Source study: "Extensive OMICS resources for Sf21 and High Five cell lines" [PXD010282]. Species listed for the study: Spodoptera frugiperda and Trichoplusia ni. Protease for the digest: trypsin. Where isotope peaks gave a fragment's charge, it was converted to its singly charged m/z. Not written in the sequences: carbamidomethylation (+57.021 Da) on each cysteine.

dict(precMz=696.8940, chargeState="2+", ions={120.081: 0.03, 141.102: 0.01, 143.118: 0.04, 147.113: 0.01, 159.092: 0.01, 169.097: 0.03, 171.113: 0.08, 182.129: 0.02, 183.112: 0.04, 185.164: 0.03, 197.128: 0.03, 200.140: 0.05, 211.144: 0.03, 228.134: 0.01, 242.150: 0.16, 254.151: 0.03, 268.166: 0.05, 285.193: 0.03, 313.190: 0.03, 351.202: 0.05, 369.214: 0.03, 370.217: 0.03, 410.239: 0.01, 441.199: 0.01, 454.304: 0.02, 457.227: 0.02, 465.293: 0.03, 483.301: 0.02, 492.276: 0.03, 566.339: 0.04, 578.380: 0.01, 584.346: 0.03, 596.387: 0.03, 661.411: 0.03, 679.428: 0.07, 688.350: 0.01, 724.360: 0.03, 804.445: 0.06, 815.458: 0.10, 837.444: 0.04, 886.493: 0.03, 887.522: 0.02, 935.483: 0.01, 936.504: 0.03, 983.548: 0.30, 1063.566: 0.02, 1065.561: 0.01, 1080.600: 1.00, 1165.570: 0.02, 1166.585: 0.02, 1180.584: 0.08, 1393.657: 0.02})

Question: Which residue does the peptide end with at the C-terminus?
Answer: F = phenylalanine.

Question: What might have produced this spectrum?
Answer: GLAAPPAPRPLWF, 99%

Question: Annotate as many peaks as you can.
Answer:
815.458  y6
886.493  y7
983.548  y8
492.276  y8^2+
1080.600  y9
171.113  b2
242.150  b3
313.190  b4
410.239  b5
1063.566  y9-17
143.118  a2
285.193  a4
141.102  int. AP-28
169.097  int. AP
211.144  int. PL
120.081  immonium F
159.092  immonium W

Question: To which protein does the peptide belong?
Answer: Oxysterol-binding protein 1 isoform X1 (LOC113496964, A0A7E5VVM3, Trichoplusia ni), residues 734 to 746.

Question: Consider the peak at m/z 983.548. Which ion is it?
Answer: m/z 983.548 is assigned as y8, that is, the last 8 residues (PAPRPLWF), charge 1+.